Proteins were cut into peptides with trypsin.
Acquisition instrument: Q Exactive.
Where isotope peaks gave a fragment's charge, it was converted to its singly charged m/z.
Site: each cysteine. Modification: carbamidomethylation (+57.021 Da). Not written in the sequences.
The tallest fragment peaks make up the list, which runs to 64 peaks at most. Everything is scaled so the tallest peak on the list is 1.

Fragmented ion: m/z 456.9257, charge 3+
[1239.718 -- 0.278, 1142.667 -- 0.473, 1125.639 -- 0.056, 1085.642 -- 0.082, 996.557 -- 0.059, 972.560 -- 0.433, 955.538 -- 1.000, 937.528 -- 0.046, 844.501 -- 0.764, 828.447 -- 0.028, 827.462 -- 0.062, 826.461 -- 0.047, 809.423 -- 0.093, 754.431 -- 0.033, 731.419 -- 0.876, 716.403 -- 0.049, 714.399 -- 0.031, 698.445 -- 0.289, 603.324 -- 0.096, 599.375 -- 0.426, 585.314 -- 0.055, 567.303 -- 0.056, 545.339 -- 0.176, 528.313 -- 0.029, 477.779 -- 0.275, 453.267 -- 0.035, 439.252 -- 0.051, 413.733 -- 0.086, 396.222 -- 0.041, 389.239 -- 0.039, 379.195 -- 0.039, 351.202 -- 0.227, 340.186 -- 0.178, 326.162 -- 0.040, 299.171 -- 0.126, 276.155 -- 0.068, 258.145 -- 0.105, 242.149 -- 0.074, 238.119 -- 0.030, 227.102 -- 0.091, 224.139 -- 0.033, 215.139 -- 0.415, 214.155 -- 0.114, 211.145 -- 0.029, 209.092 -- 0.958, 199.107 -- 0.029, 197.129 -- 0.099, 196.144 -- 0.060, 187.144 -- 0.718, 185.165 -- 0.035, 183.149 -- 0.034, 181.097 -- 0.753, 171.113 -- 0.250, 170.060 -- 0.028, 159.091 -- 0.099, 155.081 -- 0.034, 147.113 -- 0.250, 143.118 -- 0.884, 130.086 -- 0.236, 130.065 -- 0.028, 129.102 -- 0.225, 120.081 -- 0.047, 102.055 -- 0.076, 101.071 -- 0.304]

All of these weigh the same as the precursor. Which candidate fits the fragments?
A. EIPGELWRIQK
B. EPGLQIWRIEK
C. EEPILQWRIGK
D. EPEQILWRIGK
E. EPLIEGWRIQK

It is B, EPGLQIWRIEK. Matches (b and y ions) = 4 for A, 11 for B, 2 for C, 4 for D and 6 for E.

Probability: 0.99
Ion assignments:
147.113,y1
276.155,y2
389.239,y3
545.339,y4
731.419,y5
844.501,y6
972.560,y7
1085.642,y8
1142.667,y9
1239.718,y10
227.102,b2
129.102,y1-H2O
130.086,y1-NH3
258.145,y2-H2O
528.313,y4-NH3
714.399,y5-NH3
955.538,y7-NH3
477.779,y7-H2O 2+
1125.639,y9-NH3
209.092,b2-H2O
379.195,b4-H2O
603.324,b10-NH3 2+
102.055,a1
199.107,a2
143.118,internal GL-CO
155.081,internal PG
171.113,internal GL
214.155,internal LQ-CO
242.149,internal LQ
299.171,internal GLQ
396.222,internal PGLQ
585.314,internal WRIE
101.071,imm. Q
159.091,imm. W